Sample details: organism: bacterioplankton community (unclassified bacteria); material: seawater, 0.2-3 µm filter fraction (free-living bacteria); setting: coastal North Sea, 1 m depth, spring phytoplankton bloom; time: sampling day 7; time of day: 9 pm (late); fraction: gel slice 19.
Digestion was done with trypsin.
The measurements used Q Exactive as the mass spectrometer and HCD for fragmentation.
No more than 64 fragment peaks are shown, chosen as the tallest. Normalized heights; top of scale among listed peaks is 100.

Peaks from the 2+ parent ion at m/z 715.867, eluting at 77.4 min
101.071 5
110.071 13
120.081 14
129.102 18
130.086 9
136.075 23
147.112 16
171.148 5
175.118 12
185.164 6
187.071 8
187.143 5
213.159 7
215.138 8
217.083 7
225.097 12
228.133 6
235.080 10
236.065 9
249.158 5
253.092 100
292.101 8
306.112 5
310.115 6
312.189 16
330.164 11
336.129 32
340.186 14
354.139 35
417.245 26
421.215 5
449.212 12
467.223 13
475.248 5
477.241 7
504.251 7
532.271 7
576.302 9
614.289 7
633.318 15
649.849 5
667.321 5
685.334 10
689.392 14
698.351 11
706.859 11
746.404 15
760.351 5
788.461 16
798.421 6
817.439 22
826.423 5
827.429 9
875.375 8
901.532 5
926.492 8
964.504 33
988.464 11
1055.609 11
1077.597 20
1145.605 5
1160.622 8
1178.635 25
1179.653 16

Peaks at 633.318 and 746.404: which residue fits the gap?
They sit 113.086 apart, and that matches leucine or isoleucine (L/I) (residue mass 113.084).

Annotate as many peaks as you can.
633.32 y6; 746.40 y7 +L; 817.44 y8 +A; 964.50 y9 +F; 1077.60 y10 +L; 1178.64 y11 +T; 253.09 b2 +DH; 354.14 b3 +T; 467.22 b4 +L; 614.29 b5 +F; 685.33 b6 +A; 798.42 b7 +L; 228.13 y2-H2O; 1160.62 y11-H2O; 649.85 y12-NH3++; 235.08 b2-H2O; 336.13 b3-H2O; 449.21 b4-H2O; 667.32 b6-H2O; 225.10 a2; 706.86 precursor-H2O++; 187.14 internal TL-CO; 215.14 internal TL; 101.07 Imm-Q; 110.07 Imm-H; 120.08 Imm-F

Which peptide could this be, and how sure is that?
  DHTLFALSDGKVQ: high, 99%

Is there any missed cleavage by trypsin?
Yes, 1: after K11.

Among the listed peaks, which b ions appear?
b2, b3, b4, b5, b6 and b7.